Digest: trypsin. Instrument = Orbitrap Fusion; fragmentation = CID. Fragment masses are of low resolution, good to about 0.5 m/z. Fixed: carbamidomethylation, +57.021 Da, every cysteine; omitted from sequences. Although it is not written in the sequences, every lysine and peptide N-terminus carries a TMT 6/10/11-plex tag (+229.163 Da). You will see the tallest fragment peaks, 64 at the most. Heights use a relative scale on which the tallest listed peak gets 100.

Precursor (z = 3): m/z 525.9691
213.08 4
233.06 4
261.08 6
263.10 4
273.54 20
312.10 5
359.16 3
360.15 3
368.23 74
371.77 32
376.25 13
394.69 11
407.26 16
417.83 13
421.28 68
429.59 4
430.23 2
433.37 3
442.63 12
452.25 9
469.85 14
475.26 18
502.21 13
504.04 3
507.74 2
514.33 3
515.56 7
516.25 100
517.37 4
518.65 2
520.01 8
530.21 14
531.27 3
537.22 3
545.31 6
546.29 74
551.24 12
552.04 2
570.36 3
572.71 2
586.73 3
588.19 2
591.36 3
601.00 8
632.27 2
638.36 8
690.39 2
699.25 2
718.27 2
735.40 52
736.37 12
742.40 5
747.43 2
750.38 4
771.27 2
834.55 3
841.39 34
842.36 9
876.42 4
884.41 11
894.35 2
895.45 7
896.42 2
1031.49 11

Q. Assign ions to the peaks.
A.
y1 +K 376.25
y2 +V 475.26
y3 +Y 638.36
y4 +P 735.40
y4²⁺ 368.23
y5 +V 834.55
y5²⁺ 417.83
b2 +YH 530.21
b4 +PD 742.40
b4²⁺ 371.77
b5 +V 841.39
b5²⁺ 421.28
b6²⁺ +P 469.85
b7²⁺ +Y 551.24
b8²⁺ +V 601.00
a2 502.21
b2 isotope 531.27
y4 isotope 736.37
b5 isotope 842.36

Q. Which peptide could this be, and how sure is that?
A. YHPDVPYVK - 99%

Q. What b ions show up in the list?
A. b2, b4, b5, b6, b7 and b8.

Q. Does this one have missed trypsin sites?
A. No missed sites.

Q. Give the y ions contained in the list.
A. y1, y2, y3, y4 and y5.